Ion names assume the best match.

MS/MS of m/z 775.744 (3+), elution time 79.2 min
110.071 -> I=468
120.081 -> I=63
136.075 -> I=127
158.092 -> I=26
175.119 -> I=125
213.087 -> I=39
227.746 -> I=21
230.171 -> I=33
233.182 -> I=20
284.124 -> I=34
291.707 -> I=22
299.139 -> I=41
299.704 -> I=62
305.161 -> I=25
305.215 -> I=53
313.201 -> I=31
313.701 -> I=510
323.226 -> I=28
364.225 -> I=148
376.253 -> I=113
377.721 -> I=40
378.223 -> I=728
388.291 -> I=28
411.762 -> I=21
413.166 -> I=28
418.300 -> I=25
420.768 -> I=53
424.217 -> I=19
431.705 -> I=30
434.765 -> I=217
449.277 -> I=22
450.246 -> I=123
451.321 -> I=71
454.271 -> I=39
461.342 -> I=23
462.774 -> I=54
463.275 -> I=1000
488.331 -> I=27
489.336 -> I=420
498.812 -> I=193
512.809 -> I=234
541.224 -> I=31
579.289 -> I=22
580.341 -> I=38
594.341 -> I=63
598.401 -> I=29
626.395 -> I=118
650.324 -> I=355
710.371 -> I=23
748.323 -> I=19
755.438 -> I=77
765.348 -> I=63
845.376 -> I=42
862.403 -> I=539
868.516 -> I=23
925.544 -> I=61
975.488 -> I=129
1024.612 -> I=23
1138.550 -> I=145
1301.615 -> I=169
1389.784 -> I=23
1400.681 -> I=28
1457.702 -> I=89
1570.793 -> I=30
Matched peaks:
463.28  b6^2
378.22  b4^2
862.40  y8
313.70  b3^2
110.07  imm H
489.34  b2
650.32  y6
512.81  b7^2
434.77  b5^2
1301.62  y11
1138.55  y10
975.49  y9
136.08  imm Y
175.12  y1
450.25  y4
626.40  b3
376.25  b1
1457.70  y13
755.44  b4
120.08  imm F
594.34  b8^2
765.35  y7
925.54  b6
305.22  whole tag
845.38  y8-17
213.09  internal PD
454.27  b6-18^2
284.12  internal PDA
541.22  internal PDAEGA
431.71  y8^2
1570.79  y14
598.40  a3
1400.68  y12
413.17  internal PDAE
158.09  y1-17
305.16  y2-17
1024.61  b7
461.34  a2
868.52  b5
579.29  y5
748.32  y7-17
Sequences that fit:
#1 [+304.2071]-ALHELGVYYLPDAEGAFR [high, 99%]
Molecular formula: C102[13C]7H162N24[15N]2O30; Intensity explained: 86%; Bonds covered: 15 of 17; Taxon: Homo sapiens; Observed mass: 2324.210 Da

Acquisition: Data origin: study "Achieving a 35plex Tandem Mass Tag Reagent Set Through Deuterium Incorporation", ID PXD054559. The sample comes from Homo sapiens. Sample conditions: material: cells. The digesting enzyme was trypsin. Fragmentation mode: HCD.